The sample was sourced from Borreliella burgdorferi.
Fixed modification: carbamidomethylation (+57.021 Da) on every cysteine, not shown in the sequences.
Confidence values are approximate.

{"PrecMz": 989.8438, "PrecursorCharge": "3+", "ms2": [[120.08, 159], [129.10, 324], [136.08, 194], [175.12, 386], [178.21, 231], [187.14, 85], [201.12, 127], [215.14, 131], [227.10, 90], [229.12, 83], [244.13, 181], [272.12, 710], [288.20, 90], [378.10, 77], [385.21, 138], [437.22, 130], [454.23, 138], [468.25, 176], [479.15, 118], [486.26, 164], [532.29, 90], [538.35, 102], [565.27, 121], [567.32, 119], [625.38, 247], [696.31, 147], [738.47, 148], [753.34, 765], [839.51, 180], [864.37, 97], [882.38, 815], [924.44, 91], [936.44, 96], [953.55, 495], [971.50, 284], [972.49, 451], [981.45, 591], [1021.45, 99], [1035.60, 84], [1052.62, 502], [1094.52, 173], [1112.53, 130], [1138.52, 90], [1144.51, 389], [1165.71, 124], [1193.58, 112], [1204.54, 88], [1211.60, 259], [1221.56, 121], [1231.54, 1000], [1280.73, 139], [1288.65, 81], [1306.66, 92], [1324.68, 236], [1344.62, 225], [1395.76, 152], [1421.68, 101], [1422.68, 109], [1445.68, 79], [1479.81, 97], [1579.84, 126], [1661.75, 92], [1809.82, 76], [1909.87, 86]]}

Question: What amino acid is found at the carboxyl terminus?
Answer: R, that is, arginine.

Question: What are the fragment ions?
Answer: 1052.62 -> y9 | 953.55 -> y8 | 175.12 -> y1 | 1211.60 -> b11 | 625.38 -> y5 | 1324.68 -> b12 | 839.51 -> y7 | 1094.52 -> b10-H2O | 120.08 -> immonium F | 1395.76 -> y12 | 738.47 -> y6 | 1280.73 -> y11 | 1112.53 -> b10 | 1579.84 -> y14-CH4SO | 1165.71 -> y10 | 479.15 -> int TM[Oxidation]DD | 1193.58 -> b11-H2O | 538.35 -> y4 | 1306.66 -> b12-H2O | 924.44 -> b8 | 288.20 -> y2 | 1035.60 -> y9-NH3 | 378.10 -> int M[Oxidation]DD

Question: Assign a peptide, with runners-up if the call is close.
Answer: KFGFDDLTTSVLTM[Oxidation]DDIVNTISHLLR
Match confidence: very strong